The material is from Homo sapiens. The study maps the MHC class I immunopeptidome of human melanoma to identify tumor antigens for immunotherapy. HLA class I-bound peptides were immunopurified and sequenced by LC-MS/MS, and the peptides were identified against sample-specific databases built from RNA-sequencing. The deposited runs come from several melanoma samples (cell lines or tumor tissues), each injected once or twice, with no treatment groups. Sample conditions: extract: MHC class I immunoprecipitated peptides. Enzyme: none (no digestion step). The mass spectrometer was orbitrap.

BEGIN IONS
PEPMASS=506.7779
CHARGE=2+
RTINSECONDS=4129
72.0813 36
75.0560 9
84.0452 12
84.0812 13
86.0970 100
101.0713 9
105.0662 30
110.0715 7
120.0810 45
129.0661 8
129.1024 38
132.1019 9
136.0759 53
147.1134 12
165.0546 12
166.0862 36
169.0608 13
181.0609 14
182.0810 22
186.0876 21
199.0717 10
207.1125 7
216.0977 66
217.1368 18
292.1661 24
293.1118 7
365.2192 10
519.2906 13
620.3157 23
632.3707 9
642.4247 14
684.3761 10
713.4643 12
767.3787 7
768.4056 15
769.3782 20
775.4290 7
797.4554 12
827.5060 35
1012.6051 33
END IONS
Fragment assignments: 166.0862 -> y1 +F, 365.2192 -> y3 +KA, 684.3761 -> y6 +GVY, 797.4554 -> y7 +L, 216.0977 -> b2 +SQ, 199.0717 -> b2-17, 292.1661 -> internal YK, 72.0813 -> imm V, 84.0452 -> imm Q-17, 84.0812 -> imm K-17, 86.0970 -> imm L/I, 101.0713 -> imm Q, 120.0810 -> imm F, 136.0759 -> imm Y
Best match: SQLGVYKAF
Est. probability: 99%
Chemical formula: C48H73N11O13
Calculated monoisotopic mass: 1011.5389 Da
Mass error: +2.3 ppm
Share of listed intensity explained: 51%
Taxon: Homo sapiens
Precursor neutral mass: 1011.541 Da
Order not fixed by the main ion series: S1-Q2, G4-Y6, K7-A8